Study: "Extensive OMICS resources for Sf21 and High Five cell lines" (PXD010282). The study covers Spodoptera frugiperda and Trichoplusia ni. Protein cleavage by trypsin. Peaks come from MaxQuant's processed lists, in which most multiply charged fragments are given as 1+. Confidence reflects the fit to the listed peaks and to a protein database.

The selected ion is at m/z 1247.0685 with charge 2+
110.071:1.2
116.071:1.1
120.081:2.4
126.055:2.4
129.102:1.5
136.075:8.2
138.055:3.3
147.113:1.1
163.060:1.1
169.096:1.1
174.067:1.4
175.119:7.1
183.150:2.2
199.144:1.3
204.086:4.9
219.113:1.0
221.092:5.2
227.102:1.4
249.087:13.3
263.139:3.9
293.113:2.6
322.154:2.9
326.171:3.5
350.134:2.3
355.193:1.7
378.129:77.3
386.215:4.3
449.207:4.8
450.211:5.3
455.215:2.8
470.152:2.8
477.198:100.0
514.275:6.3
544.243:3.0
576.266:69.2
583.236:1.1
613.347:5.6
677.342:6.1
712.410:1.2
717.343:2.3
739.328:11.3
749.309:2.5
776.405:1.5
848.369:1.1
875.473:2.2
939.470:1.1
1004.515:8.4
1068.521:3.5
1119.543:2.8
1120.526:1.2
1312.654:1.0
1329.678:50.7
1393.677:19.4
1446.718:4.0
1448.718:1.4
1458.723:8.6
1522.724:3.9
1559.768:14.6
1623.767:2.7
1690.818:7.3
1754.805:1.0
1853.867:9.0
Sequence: (+27.99)-GYEVVYMTEPIDEYVVQQM(+15.99)R (fairly confident, 90%)
Modifications: formylation on the N-terminus and oxidation on M19; Calculated mass: 2492.1240 Da; Explained intensity: 90%; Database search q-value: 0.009; Observed mass: 2492.122 Da
Ions assigned:
immonium Y 136.08
y1 175.12
VV internal 199.14
a2 221.09
EP internal 227.10
b2 249.09
VY internal 263.14
YE internal 293.11
y2 322.15
PID internal 326.17
a3 350.13
b3 378.13
y3-CH4SO 386.22
y3 450.21
EPID internal 455.22
b4 477.20
y4-CH4SO 514.28
b5 576.27
y5 677.34
y6-CH4SO 712.41
PIDEYV internal 717.34
b6 739.33
y6 776.41
y7-CH4SO 875.47
y7 939.47
y8-CH4SO 1004.52
y8 1068.52
y9-CH4SO 1119.54
y11-CH4SO 1329.68
y11 1393.68
y12-CH4SO 1458.72
y12 1522.72
y13-CH4SO 1559.77
y13 1623.77
y14-CH4SO 1690.82
y14 1754.81
y15-CH4SO 1853.87